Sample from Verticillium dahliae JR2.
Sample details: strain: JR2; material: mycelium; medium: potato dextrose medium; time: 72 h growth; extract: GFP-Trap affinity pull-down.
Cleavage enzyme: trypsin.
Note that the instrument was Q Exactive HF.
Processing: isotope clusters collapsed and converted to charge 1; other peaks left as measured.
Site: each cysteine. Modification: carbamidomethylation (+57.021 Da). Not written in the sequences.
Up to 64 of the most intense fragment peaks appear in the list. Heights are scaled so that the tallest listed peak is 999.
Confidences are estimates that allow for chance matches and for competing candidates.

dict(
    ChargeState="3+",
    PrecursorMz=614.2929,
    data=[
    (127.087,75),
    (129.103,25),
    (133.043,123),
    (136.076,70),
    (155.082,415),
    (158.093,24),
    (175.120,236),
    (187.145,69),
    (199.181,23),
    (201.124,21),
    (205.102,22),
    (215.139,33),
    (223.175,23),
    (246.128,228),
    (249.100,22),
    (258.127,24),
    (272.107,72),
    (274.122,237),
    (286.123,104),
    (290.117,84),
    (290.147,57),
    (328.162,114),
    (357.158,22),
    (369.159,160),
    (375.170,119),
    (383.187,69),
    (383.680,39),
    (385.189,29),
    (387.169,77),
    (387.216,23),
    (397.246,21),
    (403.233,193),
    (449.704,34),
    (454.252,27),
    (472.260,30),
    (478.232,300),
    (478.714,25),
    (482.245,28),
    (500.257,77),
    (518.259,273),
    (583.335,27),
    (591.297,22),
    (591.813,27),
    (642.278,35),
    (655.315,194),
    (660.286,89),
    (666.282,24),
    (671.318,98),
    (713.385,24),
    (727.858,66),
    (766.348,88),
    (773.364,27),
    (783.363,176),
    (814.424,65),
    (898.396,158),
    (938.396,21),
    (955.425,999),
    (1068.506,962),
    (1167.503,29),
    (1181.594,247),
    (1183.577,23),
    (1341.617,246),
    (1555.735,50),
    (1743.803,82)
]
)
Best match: PGMTLCILGDQHDIDR - confident
Mods: only the fixed ones | Chemical formula: C76H125N23O26S2 | Monoisotopic mass: 1839.8608 Da | Matched intensity: 89% | Bond coverage: 15 of 15 | Source protein: Ribosomal protein (BJF96_g1783, A0A2J8DSQ3) | Position in protein: 61-76 | Taxon: Verticillium dahliae | Residues the ladder does not order: none
Peak identities: [(127.087, "a_2"), (133.043, "imm. C(cam)"), (155.082, "b_2"), (158.093, "y_1-NH3"), (175.120, "y_1"), (187.145, "TL-CO internal"), (215.139, "TL internal"), (246.128, "LC-CO internal"), (258.127, "a_3"), (272.107, "GMT-H2O internal"), (274.122, "LC internal"), (286.123, "b_3"), (290.117, "GMT internal"), (290.147, "y_2"), (328.162, "y_5++"), (357.158, "TLC-H2O internal"), (369.159, "b_4-H2O"), (375.170, "TLC internal"), (383.187, "y_6-H2O++"), (383.680, "y_6-NH3++"), (387.169, "b_4"), (403.233, "y_3"), (449.704, "y_7++"), (472.260, "a_5"), (482.245, "b_5-H2O"), (500.257, "b_5"), (518.259, "y_4"), (591.297, "y_10++"), (642.278, "b_6-H2O"), (655.315, "y_5"), (660.286, "b_6"), (671.318, "y_11++"), (727.858, "y_12++"), (766.348, "y_6-NH3"), (773.364, "b_7"), (783.363, "y_6"), (898.396, "y_7"), (938.396, "y_8-NH3"), (955.425, "y_8"), (1068.506, "y_9"), (1181.594, "y_10"), (1341.617, "y_11"), (1555.735, "y_13"), (1743.803, "y_15")]